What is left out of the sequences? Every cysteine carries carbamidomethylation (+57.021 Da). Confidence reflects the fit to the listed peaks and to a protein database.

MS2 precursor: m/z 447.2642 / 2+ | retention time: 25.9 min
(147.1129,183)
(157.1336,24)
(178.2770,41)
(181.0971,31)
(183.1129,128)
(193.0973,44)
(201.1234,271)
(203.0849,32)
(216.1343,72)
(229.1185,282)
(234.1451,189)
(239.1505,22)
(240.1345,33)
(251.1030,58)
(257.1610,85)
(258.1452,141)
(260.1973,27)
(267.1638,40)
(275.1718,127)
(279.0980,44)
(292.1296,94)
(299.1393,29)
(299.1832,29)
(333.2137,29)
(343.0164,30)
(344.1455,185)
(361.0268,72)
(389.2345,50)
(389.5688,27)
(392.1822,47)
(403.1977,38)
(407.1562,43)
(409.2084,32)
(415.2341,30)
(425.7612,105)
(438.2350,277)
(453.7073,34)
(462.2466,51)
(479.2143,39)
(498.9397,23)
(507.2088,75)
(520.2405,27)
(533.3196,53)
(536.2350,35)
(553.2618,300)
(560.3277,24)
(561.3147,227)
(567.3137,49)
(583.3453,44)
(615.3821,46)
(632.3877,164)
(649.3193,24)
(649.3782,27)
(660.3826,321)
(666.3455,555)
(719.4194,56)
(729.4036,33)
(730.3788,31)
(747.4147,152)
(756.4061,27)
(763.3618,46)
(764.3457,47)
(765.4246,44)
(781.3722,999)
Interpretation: (carb)-VRYVVSK (confidence 75%)
Assignments: y1 = 147.11; y2 = 234.15; y3 = 333.21; b2 = 299.18; b3 = 462.25; b4 = 561.31; b5 = 660.38; b6 = 747.41; y2-H2O = 216.13; b6-H2O = 729.40; a4 = 533.32; a5 = 632.39; a6 = 719.42

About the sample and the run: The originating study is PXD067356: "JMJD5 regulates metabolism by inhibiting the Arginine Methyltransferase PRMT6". The study's record names Homo sapiens and Mus musculus. Cleaved with trypsin. Fragmentation by HCD; spectra measured on Orbitrap Fusion Lumos.